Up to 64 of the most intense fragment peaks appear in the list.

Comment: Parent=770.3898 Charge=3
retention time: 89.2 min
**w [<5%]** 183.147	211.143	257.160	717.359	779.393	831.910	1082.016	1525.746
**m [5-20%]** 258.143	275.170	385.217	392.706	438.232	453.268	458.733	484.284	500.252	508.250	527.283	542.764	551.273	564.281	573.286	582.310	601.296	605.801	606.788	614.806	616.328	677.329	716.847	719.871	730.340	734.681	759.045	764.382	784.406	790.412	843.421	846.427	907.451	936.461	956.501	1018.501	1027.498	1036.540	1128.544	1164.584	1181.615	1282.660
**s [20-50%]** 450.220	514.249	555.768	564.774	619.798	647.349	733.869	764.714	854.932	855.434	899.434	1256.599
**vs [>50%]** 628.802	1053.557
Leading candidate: RLDVYHDQTQPLIEYYQK (99%)
Molecular formula: C105H157N27O32 | Calculated mass: 2308.1488 Da
What each peak is:
internal PL-CO	183.147
internal PL	211.143
y2-H2O	257.160
y2-NH3	258.143
y2	275.170
b3	385.217
b6^2	392.706
y3	438.232
b7^2	450.220
internal PLIE	453.268
b4	484.284
b8^2	514.249
y8^2	527.283
b9-H2O^2	555.768
b9^2	564.774
y9-H2O^2	582.310
y4	601.296
internal PLIEY	616.328
b10-H2O^2	619.798
b10^2	628.802
b5	647.349
b11^2	677.329
y5	730.340
b12^2	733.869
parent-H2O^3	764.382
parent-NH3^3	764.714
internal PLIEYY	779.393
b6	784.406
b13^2	790.412
y13^2	831.910
y6	843.421
b14-NH3^2	846.427
b14^2	854.932
b14^2 iso1	855.434
b7	899.434
b15^2	936.461
y7	956.501
b8	1027.498
y8	1053.557
b17^2	1082.016
b9	1128.544
y9-NH3	1164.584
y9	1181.615
b10	1256.599
y10	1282.660
y12	1525.746

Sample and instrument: Study of urolithin metabolism by gut Enterocloster species. Cultures of E. asparagiformis, E. citroniae and E. pacaense were treated with urolithin M6 or DMSO vehicle, and untargeted proteomics was used to find proteins induced by the urolithin, leading to a 10-hydroxy urolithin dehydroxylase operon (uxd). Sample conditions: material: cell lysate; treatment: vehicle (DMSO); time: 4 h. The protease here was trypsin. Spectrometer: Orbitrap Fusion.